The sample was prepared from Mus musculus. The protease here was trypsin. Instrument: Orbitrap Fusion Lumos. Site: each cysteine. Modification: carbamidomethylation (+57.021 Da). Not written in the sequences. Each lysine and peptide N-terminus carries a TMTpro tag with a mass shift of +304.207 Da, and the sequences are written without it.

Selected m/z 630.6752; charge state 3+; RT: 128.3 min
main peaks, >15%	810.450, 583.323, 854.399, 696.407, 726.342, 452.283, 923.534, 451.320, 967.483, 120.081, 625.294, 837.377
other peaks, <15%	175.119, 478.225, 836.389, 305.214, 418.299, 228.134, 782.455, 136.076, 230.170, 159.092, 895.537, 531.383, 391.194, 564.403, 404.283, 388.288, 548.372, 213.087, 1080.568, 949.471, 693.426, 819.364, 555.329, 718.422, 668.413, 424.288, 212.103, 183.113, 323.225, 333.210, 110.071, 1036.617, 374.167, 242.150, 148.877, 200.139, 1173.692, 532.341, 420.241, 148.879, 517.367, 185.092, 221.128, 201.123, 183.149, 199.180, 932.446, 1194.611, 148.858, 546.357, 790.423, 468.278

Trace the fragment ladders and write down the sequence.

The neutral mass is 1889.004 Da for the 3+ precursor at m/z 630.6752.

Reading the y ions from the C-terminus, with water plus a proton (19.018) as the start:
y1 175.119: +156.101 = R
y3 391.194: +216.075 = perhaps D + T, or E + S (order unknown)
y4 478.225: +87.031 = S
y5 625.294: +147.069 = F
y6 726.342: +101.048 = T
y7 854.399: +128.057 = Q
y8 967.483: +113.084 = L/I
y9 1080.568: +113.085 = L/I
y10 1194.611: +114.043 = N
How far from the last y ion to MH+? 695.40 = an unassigned stretch

b series, read from the N-terminus, starting from a proton (1.007):
b1 452.283: +451.276 = F with the terminal +304.21
b2 583.323: +131.040 = M
b3 696.407: +113.084 = L/I
b4 810.450: +114.043 = N
b5 923.534: +113.084 = L/I
b6 1036.617: +113.083 = L/I

The steps fix FMLNLLQTFS{216.075}R, where a mass stands for residues that they leave open. Any L could be I.

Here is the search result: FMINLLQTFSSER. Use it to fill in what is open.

Gap 216.075 -> SE (216.075)
Total: 1889.004 Da calculated, 1889.004 Da from the precursor.

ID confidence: high
Ions assigned:
m/z 120.08: imm F
m/z 175.12: y1
m/z 200.14: int IN-28
m/z 228.13: int IN
m/z 242.15: int LQ
m/z 305.21: tag ion
m/z 374.17: y3-17
m/z 391.19: y3
m/z 424.29: a1
m/z 452.28: b1
m/z 478.23: y4
m/z 555.33: a2
m/z 583.32: b2
m/z 625.29: y5
m/z 668.41: a3
m/z 696.41: b3
m/z 726.34: y6
m/z 782.46: a4
m/z 810.45: b4
m/z 836.39: y7-18
m/z 837.38: y7-17
m/z 854.40: y7
m/z 895.54: a5
m/z 923.53: b5
m/z 949.47: y8-18
m/z 967.48: y8
m/z 1036.62: b6
m/z 1080.57: y9
m/z 1194.61: y10